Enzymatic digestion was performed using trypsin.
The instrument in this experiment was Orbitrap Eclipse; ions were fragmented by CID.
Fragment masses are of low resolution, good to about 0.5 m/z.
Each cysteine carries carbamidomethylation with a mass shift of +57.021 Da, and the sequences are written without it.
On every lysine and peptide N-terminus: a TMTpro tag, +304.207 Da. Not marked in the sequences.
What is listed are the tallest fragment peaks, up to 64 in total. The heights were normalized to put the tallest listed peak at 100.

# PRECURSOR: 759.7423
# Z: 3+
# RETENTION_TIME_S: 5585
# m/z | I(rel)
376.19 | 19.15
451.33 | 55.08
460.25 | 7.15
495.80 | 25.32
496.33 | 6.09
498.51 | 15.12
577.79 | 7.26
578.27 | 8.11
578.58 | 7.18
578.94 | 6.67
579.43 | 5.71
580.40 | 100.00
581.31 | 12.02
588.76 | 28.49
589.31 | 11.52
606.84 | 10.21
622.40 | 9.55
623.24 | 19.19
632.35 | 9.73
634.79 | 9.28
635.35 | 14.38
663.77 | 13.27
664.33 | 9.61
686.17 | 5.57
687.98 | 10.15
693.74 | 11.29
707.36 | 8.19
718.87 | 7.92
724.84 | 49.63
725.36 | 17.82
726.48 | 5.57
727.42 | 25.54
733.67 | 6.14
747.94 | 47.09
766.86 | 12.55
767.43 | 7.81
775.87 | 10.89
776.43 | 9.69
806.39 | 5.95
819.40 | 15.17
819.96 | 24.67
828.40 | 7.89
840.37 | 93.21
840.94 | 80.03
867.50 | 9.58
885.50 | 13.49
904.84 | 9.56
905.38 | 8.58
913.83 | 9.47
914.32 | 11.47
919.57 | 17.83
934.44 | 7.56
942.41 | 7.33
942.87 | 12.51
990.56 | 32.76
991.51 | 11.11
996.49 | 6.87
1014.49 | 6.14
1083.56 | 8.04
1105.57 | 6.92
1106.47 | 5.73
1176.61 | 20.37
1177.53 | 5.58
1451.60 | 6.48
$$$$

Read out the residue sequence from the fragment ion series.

The precursor ion (m/z 759.7423, charge 3+) has a neutral mass of 2276.205 Da.

y ions: C-terminus first, starting mass water plus a proton (19.018):
y1 451.33: +432.31 = K(+304.21)
y2 580.40: +129.07 = E
y3 727.42: +147.02 = F
y4 828.40: +100.98 = T
y5 885.50: +57.10 = G
y6 1014.49: +128.99 = E
Last y -> MH+ (whole peptide): 1262.72 = a gap, left open

The b series goes from the N-terminus, and its starting value is a proton (1.007):
b1 376.19: +375.18 = A with the terminal +304.21
b? 806.39: +430.20 = a gap, left open
b? 919.57: +113.18 = L/I
b? 990.56: +70.99 = A
b? 1176.61: +186.05 = W

b 1176.61 plus y 1014.49 differs from the neutral mass plus two protons by 87.12 = S

Partial sequence: A(430.20 Da)LAWSEGTFEK. Any L could be I.

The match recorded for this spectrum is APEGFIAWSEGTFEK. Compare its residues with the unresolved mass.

- PEGF: calculated 430.185, observed 430.20
Whole peptide: calculated 2276.197 Da, measured 2276.205.

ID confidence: confident, 99%
Ions assigned:
376.19,b1
451.33,y1
460.25,b6^2+
495.80,b7^2+
580.40,y2
581.31,y2 iso1
588.76,b8^2+
632.35,b9^2+
635.35,y8-H2O^2+
687.98,b10-H2O^2+
725.36,b11^2+
727.42,y3
766.86,b12-H2O^2+
775.87,b12^2+
806.39,b5
828.40,y4
840.37,b13-H2O^2+
867.50,y5-H2O
885.50,y5
914.32,b14^2+
919.57,b6
942.41,y14-H2O^2+
990.56,b7
991.51,b7 iso1
996.49,y6-H2O
1014.49,y6
1083.56,y7-H2O
1176.61,b8
1177.53,b8 iso1